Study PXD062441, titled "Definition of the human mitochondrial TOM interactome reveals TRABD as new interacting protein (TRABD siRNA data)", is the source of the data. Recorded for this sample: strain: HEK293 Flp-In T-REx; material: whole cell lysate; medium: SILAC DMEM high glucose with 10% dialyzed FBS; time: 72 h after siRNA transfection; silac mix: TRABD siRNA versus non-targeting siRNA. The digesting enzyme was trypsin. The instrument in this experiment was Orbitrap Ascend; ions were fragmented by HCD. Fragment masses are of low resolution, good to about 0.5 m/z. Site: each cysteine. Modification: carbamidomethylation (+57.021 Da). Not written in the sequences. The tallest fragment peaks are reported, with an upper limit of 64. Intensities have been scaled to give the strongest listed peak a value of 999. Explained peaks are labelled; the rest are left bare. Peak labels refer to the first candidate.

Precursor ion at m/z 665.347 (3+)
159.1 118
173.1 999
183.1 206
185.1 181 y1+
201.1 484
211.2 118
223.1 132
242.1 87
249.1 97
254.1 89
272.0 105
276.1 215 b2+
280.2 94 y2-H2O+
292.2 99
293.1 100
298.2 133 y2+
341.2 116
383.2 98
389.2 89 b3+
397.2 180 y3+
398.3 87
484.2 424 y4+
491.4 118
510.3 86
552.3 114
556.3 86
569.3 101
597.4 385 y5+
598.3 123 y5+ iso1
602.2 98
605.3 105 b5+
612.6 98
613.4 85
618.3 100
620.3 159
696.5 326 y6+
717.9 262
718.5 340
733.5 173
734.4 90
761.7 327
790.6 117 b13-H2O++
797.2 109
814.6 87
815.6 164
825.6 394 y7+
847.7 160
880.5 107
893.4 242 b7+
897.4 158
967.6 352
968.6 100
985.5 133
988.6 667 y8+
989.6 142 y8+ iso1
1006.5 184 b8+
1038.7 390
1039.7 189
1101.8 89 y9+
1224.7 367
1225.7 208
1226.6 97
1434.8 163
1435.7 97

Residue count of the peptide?
16 amino acid residues.

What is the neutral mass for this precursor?
Mass (neutral) 1993.019 Da, computed as (m/z − 1.00728) × 3.

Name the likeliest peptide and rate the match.
FQLTDCQIYEVLSVIR[+10.0083]
Confidence in the match: high
Close rivals: n/a